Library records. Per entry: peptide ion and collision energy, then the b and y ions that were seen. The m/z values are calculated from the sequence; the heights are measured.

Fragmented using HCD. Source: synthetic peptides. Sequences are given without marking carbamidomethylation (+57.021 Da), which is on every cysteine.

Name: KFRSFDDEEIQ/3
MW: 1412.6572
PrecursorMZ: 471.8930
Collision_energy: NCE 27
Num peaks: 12
147.076 87 y1+
260.160 6 y2+
391.203 1 b6++
448.717 14 b7++
513.238 21 b8++
569.754 3 y9++
577.759 100 b9++
634.301 24 b10++
781.399 3 b6+
896.426 3 b7+
1025.469 3 b8+
1154.511 15 b9+

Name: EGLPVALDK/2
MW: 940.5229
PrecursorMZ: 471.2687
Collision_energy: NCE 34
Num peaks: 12
147.113 17 y1+
187.071 40 b2+
262.140 34 y2+
300.155 9 b3+
321.695 70 y6++
375.224 21 y3+
446.261 68 y4+
496.277 20 b5+
545.329 31 y5+
642.382 100 y6+
755.466 3 y7+
812.488 3 y8+

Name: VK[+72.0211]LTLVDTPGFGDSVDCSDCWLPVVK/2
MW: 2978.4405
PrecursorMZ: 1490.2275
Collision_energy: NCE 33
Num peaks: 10
147.113 14 y1+
246.181 29 y2+
300.192 90 b2+
413.276 49 b3+
442.302 100 y4+
514.324 37 b4+
555.386 12 y5+
627.408 22 b5+
726.476 9 b6+
1378.613 8 y11+